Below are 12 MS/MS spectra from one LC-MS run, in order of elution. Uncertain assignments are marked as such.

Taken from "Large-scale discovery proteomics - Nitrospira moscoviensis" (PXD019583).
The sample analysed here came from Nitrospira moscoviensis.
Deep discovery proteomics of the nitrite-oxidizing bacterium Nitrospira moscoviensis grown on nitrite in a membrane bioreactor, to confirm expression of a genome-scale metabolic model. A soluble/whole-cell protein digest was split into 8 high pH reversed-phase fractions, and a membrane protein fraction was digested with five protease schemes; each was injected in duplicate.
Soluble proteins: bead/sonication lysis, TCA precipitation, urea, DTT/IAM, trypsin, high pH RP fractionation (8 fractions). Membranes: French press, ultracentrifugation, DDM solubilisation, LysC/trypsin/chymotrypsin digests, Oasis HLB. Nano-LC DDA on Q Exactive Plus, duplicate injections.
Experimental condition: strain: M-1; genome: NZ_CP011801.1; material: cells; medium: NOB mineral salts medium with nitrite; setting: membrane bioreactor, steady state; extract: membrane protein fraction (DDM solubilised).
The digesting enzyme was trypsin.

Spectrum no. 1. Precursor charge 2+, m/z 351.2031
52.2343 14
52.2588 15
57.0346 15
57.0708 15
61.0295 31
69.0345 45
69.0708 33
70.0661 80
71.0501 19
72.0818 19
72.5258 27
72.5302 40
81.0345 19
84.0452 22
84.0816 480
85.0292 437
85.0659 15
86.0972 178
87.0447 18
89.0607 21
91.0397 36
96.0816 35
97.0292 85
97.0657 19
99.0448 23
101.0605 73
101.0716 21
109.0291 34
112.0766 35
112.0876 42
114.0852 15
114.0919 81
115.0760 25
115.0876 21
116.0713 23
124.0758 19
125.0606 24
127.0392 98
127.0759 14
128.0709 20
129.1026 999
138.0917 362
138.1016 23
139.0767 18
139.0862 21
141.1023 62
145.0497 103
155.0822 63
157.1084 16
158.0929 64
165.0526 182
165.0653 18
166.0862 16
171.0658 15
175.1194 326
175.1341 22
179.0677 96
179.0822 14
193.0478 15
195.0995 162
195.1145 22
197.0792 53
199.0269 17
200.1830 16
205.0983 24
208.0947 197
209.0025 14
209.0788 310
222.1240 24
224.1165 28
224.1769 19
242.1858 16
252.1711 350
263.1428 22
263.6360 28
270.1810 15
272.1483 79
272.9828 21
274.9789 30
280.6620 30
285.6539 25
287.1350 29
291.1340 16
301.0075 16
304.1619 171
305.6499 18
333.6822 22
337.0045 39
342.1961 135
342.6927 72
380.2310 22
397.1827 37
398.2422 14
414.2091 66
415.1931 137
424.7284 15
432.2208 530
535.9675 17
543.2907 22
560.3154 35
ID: no peptide assigned

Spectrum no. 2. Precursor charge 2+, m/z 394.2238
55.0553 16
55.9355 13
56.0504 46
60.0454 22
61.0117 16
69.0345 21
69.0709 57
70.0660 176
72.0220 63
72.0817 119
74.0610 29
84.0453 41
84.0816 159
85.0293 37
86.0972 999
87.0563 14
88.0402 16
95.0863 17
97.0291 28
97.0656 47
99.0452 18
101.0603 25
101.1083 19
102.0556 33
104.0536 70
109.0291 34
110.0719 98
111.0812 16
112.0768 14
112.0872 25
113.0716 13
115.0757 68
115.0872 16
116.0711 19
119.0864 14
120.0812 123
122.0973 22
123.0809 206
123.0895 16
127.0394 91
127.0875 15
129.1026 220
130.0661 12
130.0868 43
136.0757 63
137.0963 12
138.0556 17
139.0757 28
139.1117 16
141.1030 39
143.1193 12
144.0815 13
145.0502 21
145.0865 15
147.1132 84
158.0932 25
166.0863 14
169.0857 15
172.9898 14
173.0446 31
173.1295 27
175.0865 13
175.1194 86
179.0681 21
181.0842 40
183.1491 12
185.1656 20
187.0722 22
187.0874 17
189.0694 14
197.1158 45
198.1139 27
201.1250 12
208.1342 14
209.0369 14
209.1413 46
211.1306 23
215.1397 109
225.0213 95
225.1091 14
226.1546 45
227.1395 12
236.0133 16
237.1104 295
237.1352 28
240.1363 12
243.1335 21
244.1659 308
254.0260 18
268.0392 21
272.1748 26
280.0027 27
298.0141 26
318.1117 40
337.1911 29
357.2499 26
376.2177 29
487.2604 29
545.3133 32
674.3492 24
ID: unidentified

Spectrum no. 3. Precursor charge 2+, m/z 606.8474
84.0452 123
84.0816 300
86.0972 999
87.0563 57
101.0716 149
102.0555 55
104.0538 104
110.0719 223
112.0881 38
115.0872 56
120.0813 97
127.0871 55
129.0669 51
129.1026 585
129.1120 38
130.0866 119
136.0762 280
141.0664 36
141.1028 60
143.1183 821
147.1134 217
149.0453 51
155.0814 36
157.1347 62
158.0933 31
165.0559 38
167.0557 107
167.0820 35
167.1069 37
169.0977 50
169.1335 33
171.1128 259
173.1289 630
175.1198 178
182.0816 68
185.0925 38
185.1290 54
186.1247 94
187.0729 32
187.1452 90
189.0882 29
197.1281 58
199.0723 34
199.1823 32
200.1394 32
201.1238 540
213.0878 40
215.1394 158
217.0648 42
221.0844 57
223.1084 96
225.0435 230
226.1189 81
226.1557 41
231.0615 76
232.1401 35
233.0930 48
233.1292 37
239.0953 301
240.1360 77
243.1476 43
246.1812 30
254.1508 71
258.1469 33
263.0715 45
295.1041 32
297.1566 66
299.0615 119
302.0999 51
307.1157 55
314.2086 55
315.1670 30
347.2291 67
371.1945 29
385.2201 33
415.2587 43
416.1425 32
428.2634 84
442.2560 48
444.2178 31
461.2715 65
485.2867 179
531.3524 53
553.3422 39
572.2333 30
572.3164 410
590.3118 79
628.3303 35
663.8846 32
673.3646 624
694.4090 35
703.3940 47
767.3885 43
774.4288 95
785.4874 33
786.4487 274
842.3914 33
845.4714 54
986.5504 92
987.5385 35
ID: none found

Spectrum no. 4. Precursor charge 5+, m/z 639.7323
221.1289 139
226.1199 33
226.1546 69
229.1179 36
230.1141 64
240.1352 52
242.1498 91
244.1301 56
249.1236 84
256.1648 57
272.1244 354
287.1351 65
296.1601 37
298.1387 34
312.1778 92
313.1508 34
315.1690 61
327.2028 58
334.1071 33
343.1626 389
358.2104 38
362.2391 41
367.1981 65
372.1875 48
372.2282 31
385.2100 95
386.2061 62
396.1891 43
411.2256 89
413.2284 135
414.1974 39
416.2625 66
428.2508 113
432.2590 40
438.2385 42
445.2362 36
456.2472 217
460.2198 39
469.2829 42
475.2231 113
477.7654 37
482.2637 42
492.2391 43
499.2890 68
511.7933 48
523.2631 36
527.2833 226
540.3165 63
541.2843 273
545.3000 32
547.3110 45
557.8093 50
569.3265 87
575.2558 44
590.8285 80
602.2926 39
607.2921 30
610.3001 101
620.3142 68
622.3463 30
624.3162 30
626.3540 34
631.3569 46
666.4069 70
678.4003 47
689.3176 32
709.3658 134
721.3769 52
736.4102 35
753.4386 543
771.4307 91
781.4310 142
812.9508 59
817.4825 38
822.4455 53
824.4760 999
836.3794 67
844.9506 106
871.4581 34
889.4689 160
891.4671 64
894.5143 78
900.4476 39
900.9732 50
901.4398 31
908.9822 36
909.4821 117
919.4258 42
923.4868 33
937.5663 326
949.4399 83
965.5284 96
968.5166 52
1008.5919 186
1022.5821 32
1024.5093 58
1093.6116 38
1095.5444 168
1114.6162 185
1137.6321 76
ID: FTDKQSETQTVLQM(+15.99)ADLKPKPATEESKK [0.90]
Ion assignments:
| m/z | ion |
|---|---|
| 362.2391 | y3 |
| 721.3769 | y6 |
| 889.4689 | y8 |
| 445.2362 | y8²⁺ |
| 1114.6162 | y10 |
| 557.8093 | y10²⁺ |
| 678.4003 | y12²⁺ |
| 771.4307 | y14²⁺ |
| 844.9506 | y15²⁺ |
| 908.9822 | y16²⁺ |
| 965.5284 | y17²⁺ |
| 249.1236 | b2 |
| 492.2391 | b4 |
| 620.3142 | b5 |
| 836.3794 | b7 |
| 871.4581 | y8-H2O |
| 812.9508 | y15-CH4SO²⁺ |
| 475.2231 | b4-NH3 |
| 602.2926 | b5-H2O |
| 689.3176 | b6-H2O |
| 919.4258 | b8-H2O |
| 460.2198 | b8-H2O²⁺ |
| 575.2558 | b10-NH3²⁺ |
| 221.1289 | a2 |

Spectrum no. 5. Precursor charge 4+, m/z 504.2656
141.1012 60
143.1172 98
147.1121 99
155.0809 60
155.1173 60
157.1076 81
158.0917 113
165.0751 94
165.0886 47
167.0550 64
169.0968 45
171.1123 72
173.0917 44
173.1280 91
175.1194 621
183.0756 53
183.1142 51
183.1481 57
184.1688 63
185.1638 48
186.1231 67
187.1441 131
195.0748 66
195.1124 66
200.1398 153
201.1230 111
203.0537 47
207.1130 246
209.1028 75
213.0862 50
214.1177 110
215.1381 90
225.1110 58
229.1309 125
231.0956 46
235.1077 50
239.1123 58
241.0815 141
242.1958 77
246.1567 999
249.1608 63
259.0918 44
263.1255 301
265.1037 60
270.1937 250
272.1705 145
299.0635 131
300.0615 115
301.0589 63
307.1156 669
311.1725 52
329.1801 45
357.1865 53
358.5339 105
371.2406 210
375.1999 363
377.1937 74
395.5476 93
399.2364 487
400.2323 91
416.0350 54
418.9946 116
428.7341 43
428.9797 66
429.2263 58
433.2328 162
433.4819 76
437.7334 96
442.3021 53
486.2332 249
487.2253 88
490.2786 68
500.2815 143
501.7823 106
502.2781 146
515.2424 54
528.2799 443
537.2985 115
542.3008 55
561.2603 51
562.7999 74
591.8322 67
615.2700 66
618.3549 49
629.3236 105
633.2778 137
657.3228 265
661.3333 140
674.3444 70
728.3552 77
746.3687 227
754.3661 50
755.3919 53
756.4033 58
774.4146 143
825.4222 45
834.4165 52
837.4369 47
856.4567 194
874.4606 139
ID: unassigned

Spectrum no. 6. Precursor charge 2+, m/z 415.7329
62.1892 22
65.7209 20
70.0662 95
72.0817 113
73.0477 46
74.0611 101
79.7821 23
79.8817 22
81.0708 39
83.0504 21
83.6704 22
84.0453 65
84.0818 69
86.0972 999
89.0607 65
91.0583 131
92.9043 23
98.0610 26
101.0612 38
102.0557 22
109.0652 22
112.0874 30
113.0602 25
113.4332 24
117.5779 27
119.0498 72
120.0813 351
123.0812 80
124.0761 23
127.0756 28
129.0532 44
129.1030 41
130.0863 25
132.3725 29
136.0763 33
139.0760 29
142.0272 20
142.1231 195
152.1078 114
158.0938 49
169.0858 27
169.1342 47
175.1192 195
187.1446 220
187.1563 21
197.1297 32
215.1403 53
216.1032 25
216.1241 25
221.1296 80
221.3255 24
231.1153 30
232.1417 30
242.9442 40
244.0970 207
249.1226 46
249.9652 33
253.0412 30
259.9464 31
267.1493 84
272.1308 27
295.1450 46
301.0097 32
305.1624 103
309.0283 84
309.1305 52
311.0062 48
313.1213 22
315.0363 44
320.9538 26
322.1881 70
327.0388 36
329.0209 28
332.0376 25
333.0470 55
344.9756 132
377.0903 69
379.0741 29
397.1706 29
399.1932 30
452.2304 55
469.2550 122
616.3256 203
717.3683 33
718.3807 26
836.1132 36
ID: no confident match

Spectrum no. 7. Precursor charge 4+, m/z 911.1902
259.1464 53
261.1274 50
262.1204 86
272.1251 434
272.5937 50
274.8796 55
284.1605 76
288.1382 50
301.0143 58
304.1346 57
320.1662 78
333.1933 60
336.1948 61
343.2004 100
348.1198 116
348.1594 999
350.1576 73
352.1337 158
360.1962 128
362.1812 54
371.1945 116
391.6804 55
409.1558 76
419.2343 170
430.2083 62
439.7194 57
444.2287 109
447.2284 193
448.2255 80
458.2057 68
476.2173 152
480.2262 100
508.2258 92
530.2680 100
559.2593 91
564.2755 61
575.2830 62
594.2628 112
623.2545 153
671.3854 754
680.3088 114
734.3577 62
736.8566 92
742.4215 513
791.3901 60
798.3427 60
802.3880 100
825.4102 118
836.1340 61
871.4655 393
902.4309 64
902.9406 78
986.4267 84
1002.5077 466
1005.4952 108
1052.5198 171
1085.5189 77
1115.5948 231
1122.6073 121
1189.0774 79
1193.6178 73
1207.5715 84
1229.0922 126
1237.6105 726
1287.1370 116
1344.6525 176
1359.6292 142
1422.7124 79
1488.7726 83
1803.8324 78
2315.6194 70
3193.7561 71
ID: SM(+15.99)LVM(+15.99)GFGVDVPTGDTNERDSTGKIMEAPTQLGR [0.90]
Ion assignments:
| m/z | ion |
|---|---|
| 671.3854 | y6 |
| 336.1948 | y6²⁺ |
| 742.4215 | y7 |
| 871.4655 | y8 |
| 1002.5077 | y9 |
| 1115.5948 | y10 |
| 1488.7726 | y14 |
| 1052.5198 | y19²⁺ |
| 1189.0774 | y22²⁺ |
| 1237.6105 | y23²⁺ |
| 825.4102 | y23³⁺ |
| 1287.1370 | y24²⁺ |
| 1344.6525 | y25²⁺ |
| 1422.7124 | y27²⁺ |
| 348.1594 | b3 |
| 447.2284 | b4 |
| 594.2628 | b5 |
| 1229.0922 | y23-NH3²⁺ |
| 284.1605 | b3-CH4SO |
| 530.2680 | b5-CH4SO |
| 734.3577 | b7-CH4SO |
| 320.1662 | a3 |
| 419.2343 | a4 |
| 261.1274 | internal M(+15.99)L |
| 262.1204 | internal GFG |
| 272.1251 | internal GVD |
| 304.1346 | internal VM(+15.99)G |
| 343.2004 | internal TQL |
| 352.1337 | internal M(+15.99)GF |
| 360.1962 | internal M(+15.99)LV |
| 371.1945 | internal GVDV |
| 409.1558 | internal M(+15.99)GFG |

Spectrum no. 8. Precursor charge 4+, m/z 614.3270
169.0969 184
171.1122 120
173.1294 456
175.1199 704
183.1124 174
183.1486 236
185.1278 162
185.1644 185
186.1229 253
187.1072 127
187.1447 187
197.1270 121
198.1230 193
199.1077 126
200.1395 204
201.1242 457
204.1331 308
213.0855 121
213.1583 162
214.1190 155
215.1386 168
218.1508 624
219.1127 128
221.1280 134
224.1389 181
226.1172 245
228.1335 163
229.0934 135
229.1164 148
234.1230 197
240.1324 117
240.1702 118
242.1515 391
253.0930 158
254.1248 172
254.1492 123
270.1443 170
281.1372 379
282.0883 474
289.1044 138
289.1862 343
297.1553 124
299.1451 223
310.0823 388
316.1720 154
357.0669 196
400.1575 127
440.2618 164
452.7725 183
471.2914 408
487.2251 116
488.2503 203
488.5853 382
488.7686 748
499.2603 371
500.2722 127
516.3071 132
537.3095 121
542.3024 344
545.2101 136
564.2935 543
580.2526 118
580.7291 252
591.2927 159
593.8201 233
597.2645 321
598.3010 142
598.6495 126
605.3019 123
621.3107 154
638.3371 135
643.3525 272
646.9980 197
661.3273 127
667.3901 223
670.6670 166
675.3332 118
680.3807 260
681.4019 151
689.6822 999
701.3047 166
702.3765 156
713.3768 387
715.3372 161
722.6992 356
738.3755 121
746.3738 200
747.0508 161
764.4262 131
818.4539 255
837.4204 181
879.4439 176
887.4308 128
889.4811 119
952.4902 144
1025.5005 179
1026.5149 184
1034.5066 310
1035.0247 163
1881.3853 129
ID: none found

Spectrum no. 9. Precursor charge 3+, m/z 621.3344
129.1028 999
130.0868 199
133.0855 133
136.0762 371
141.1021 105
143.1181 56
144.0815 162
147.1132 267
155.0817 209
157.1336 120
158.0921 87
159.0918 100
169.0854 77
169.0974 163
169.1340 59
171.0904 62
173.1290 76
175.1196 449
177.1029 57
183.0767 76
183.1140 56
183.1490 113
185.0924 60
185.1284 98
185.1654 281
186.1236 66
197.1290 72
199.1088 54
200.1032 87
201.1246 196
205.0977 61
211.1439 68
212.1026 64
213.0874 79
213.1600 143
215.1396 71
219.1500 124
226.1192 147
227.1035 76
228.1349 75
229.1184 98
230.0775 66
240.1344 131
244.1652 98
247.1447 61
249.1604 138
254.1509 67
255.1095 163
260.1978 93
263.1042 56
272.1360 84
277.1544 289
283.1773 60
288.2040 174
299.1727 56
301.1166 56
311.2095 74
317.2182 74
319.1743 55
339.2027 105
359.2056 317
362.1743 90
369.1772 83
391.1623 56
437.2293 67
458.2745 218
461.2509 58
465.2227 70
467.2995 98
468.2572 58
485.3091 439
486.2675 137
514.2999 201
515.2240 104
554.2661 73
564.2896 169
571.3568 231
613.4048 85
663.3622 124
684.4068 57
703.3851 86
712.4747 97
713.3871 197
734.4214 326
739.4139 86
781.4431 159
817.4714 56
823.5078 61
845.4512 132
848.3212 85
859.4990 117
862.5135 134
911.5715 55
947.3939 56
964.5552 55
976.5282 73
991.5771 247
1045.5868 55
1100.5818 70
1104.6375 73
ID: no peptide assigned

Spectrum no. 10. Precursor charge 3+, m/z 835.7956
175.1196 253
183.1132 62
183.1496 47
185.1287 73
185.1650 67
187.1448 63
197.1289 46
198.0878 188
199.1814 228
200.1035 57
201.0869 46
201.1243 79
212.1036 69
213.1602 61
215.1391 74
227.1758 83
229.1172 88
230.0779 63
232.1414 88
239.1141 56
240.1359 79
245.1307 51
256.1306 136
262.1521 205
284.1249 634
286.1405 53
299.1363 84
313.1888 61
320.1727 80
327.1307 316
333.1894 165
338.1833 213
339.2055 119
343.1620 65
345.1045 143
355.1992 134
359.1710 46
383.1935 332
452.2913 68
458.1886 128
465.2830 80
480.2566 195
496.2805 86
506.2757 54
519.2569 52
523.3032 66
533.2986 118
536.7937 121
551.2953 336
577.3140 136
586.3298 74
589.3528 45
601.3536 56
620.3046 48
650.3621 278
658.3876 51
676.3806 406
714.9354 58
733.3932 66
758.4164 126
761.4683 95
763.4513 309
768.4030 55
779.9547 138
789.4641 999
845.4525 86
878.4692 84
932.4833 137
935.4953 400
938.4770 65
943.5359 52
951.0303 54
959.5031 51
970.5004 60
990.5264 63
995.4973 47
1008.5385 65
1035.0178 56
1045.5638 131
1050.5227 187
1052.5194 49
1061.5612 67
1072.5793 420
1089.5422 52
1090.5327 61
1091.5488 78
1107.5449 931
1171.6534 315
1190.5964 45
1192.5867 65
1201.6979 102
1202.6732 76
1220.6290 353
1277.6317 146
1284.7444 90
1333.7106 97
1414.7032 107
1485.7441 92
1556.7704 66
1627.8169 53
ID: no peptide assigned

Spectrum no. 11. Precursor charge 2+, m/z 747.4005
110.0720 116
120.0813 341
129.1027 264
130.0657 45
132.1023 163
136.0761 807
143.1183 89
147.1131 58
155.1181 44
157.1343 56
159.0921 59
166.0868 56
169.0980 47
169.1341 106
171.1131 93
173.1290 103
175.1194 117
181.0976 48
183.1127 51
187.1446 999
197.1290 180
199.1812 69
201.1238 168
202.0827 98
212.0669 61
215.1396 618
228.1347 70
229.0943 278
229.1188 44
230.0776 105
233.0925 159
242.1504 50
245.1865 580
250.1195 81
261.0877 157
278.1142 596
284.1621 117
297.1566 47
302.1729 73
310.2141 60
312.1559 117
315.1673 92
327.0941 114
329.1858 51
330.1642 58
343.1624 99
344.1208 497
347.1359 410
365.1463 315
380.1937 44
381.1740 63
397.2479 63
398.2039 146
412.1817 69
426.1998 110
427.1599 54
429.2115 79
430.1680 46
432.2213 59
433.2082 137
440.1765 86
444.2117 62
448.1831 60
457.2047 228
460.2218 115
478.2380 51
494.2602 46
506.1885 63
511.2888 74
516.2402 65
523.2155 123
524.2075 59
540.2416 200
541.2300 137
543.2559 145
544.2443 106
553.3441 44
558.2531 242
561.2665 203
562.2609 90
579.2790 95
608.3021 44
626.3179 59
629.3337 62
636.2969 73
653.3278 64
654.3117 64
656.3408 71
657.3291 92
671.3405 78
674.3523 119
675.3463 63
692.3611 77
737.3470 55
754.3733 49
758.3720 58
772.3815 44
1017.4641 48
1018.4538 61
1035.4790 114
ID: no reliable match

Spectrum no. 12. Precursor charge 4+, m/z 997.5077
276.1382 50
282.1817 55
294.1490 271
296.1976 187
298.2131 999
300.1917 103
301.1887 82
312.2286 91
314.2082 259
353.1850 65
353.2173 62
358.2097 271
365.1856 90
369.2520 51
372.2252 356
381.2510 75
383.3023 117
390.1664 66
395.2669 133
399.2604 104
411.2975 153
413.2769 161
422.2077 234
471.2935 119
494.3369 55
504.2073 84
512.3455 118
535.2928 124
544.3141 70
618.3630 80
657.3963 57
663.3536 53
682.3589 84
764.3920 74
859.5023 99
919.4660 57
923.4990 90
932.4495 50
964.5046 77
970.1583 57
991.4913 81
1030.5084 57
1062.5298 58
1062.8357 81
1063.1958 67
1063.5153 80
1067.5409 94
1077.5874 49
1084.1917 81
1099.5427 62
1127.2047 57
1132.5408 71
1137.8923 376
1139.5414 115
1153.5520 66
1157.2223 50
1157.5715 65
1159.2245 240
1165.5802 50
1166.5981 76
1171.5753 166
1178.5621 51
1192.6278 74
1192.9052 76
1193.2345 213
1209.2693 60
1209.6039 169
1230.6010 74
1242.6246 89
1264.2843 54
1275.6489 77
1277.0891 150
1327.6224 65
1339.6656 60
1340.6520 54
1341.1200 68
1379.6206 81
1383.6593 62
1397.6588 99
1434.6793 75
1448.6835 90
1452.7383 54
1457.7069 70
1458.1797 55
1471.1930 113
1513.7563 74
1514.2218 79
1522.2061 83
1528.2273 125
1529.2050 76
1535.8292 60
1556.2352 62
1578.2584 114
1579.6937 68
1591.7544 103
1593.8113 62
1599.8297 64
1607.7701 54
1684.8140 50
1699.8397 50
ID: VVVITPEYNPTAYRADYWMPLRPESDGALFLGAM(+15.99)K [0.90]
Ion assignments:
| m/z | ion |
|---|---|
| 294.1490 | y2 |
| 365.1856 | y3 |
| 422.2077 | y4 |
| 535.2928 | y5 |
| 682.3589 | y6 |
| 923.4990 | y9 |
| 1099.5427 | y19²⁺ |
| 991.4913 | y26³⁺ |
| 1159.2245 | y30³⁺ |
| 1192.9052 | y31³⁺ |
| 1230.6010 | y32³⁺ |
| 298.2131 | b3 |
| 411.2975 | b4 |
| 512.3455 | b5 |
| 276.1382 | y2-H2O |
| 301.1887 | y3-CH4SO |
| 358.2097 | y4-CH4SO |
| 471.2935 | y5-CH4SO |
| 618.3630 | y6-CH4SO |
| 859.5023 | y9-CH4SO |
| 1067.5409 | y19-CH4SO²⁺ |
| 494.3369 | b5-H2O |
| 383.3023 | a4 |
| 296.1976 | internal VIT-H2O |
| 312.2286 | internal VVI |
| 314.2082 | internal VIT |
| 390.1664 | internal PEY |
| 413.2769 | internal VVIT |
| 504.2073 | internal PEYN |
| 1193.2345 | y31³⁺ M+1 |